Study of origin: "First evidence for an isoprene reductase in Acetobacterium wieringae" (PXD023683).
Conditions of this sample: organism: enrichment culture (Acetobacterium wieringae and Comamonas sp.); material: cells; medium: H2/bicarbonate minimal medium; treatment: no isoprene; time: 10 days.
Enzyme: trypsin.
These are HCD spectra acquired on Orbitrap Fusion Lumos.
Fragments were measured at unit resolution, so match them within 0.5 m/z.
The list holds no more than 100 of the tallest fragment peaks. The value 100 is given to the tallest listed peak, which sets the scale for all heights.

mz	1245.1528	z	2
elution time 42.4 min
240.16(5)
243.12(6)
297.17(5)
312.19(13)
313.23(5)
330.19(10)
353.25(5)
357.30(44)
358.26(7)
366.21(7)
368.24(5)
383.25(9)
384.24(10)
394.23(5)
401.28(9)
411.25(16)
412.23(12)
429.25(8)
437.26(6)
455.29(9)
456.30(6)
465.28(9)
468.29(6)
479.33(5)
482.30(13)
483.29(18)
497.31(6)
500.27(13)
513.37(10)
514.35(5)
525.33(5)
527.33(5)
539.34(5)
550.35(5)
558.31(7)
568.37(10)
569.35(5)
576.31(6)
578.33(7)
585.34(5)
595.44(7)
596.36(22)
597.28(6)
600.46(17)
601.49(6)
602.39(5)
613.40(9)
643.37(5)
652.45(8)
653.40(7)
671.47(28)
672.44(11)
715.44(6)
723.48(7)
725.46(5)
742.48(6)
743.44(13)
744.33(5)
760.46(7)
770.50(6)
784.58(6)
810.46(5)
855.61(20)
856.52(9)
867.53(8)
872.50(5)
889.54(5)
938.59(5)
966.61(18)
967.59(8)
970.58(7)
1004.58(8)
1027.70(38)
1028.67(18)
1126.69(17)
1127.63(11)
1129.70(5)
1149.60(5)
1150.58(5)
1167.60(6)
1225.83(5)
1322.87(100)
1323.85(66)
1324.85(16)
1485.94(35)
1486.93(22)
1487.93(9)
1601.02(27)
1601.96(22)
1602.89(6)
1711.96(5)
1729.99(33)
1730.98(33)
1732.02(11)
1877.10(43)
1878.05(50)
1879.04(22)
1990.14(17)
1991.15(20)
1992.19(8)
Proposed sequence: AGNSVALFEDYPVVGDAIASGVPLK
Confidence in the match: 99%
Other contenders: nothing close
Formula: C113H177N27O36
Monoisotopic mass: 2488.2850 Da
Precursor error: +2.4 ppm
Explained intensity: 73%
Cleavages seen: 19 of 24
Measured neutral mass: 2488.291 Da
Residues the ladder does not order: A1-N3, G21-V22, P23-K25
Annotation: 243.12 -> b3; 312.19 -> b4-H2O; 330.19 -> b4; 357.30 -> y3; 358.26 -> y3 isotope; 401.28 -> a5; 411.25 -> b5-H2O; 429.25 -> b5; 482.30 -> b6-H2O; 483.29 -> b6-NH3; 500.27 -> b6; 513.37 -> y5; 585.34 -> a7; 595.44 -> b7-H2O; 596.36 -> b7-NH3; 597.28 -> b7-NH3 isotope; 600.46 -> y6; 601.49 -> y6 isotope; 613.40 -> b7; 671.47 -> y7; 672.44 -> y7 isotope; 742.48 -> b8-H2O; 743.44 -> b8-NH3; 744.33 -> b8-NH3 isotope; 760.46 -> b8; 784.58 -> y8; 855.61 -> y9; 856.52 -> y9 isotope; 872.50 -> b9-NH3; 889.54 -> b9; 970.58 -> y10; 1004.58 -> b10; 1027.70 -> y11; 1028.67 -> y11 isotope; 1126.69 -> y12; 1127.63 -> y12 isotope; 1149.60 -> b11-H2O; 1150.58 -> b11-NH3; 1167.60 -> b11; 1225.83 -> y13; 1322.87 -> y14; 1323.85 -> y14 isotope; 1485.94 -> y15; 1486.93 -> y15 isotope; 1601.02 -> y16; 1601.96 -> y16 isotope; 1711.96 -> y17-H2O; 1729.99 -> y17; 1730.98 -> y17 isotope; 1877.10 -> y18; 1878.05 -> y18 isotope; 1990.14 -> y19; 1991.15 -> y19 isotope